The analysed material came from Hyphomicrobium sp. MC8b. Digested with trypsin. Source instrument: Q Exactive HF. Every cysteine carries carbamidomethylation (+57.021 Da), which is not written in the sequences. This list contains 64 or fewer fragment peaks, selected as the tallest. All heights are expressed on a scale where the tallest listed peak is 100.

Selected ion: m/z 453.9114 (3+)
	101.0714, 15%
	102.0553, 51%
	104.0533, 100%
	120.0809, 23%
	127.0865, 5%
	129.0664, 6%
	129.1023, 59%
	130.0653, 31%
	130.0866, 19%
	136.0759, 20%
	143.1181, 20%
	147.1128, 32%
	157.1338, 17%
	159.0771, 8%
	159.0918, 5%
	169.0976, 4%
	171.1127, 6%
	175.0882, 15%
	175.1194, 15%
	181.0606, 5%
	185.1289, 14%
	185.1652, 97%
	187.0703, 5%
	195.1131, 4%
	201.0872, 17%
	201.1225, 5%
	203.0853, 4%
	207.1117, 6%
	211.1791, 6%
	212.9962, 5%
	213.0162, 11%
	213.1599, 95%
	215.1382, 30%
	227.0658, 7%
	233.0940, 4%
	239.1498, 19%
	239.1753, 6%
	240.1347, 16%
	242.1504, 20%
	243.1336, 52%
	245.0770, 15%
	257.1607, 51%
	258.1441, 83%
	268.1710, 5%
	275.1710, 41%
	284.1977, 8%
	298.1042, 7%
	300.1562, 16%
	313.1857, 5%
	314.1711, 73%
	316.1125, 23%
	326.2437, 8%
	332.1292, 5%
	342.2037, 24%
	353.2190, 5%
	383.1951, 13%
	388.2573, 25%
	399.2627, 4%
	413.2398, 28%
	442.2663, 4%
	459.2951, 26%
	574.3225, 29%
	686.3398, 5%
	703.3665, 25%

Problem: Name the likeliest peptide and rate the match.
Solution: IVIEAMEDAIQK
Confidence: 0.99

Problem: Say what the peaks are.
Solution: 147.11 -> y1+, 275.17 -> y2+, 388.26 -> y3+, 459.30 -> y4+, 574.32 -> y5+, 703.37 -> y6+, 383.20 -> y10+++, 213.16 -> b2+, 326.24 -> b3+, 129.10 -> y1-H2O+, 130.09 -> y1-NH3+, 257.16 -> y2-H2O+, 258.14 -> y2-NH3+, 442.27 -> y4-NH3+, 686.34 -> y6-NH3+, 185.17 -> a2+, 157.13 -> internal-AI-CO, 159.08 -> internal-DA-CO, 185.13 -> internal-AI, 187.07 -> internal-DA, 201.09 -> internal-EA, 203.09 -> internal-AM, 215.14 -> internal-IE-CO, 227.07 -> internal-ED-H2O, 242.15 -> internal-IQ, 243.13 -> internal-IE, 245.08 -> internal-ED, 298.10 -> internal-EDA-H2O, 300.16 -> internal-DAI, 313.19 -> internal-AIQ, 314.17 -> internal-IEA, 316.11 -> internal-EDA, 332.13 -> internal-EAM, 342.20 -> internal-VIE, 413.24 -> internal-VIEA, 101.07 -> imm Q, 102.06 -> imm E, 104.05 -> imm M